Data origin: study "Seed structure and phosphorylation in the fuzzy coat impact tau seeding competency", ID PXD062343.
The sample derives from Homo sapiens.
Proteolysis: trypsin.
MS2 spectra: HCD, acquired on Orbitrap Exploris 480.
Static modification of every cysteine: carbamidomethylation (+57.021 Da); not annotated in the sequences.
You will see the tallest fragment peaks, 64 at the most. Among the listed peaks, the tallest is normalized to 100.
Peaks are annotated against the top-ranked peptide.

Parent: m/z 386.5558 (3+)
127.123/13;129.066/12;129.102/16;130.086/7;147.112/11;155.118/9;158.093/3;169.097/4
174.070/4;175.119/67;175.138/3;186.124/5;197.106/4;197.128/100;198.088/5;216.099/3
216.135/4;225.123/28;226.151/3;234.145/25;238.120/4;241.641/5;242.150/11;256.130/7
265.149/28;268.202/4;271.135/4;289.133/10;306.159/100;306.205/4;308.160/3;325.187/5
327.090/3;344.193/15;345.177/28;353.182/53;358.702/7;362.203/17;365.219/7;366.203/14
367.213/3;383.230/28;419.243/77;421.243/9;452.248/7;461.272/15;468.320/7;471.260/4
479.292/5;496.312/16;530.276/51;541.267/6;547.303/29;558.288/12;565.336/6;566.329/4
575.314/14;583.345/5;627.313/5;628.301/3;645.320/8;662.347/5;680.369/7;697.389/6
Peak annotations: 383.230 [b3] | 345.177 [y3-17] | 234.145 [y2] | 362.203 [y3] | 129.102 [y1-18] | 496.312 [b4] | 344.193 [y3-18] | 461.272 [y4] | 575.314 [y5] | 366.203 [b3-17] | 127.123 [a1] | 558.288 [y5-17] | 147.112 [y1] | 155.118 [b1] | 645.320 [y6-17] | 365.219 [b3-18] | 130.086 [y1-17] | 468.320 [a4] | 565.336 [b5-18] | 697.389 [b6] | 583.345 [b5] | 662.347 [y6] | 479.292 [b4-17] | 216.135 [y2-18] | 268.202 [b2]
First choice: [+26.0157]-KLDLSNVQSK
Posterior probability: 90%
Modifications: an acetaldehyde adduct on the N-terminus
Theoretical neutral mass: 1156.6452 Da
Precursor mass error: +0.3 ppm
Backbone bonds with an ion: 9 of 9
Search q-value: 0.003
Observed mass: 1156.646 Da
Order taken from the database: none